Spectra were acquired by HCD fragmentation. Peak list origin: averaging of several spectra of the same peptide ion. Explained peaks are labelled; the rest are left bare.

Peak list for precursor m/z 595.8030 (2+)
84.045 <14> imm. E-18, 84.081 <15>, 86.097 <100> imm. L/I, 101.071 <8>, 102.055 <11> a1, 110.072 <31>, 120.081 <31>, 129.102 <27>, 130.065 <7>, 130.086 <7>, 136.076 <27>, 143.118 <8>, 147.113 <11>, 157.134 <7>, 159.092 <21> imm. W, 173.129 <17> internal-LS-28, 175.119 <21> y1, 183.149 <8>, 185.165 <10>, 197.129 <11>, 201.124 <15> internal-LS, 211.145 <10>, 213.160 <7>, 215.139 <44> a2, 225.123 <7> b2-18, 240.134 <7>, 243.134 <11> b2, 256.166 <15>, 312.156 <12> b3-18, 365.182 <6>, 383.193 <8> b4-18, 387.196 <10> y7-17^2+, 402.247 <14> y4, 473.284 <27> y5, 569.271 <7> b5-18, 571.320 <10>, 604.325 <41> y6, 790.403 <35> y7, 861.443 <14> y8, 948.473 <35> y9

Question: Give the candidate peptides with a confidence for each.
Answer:
* ELSAWMAGAVR (secure)

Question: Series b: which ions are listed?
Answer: b2.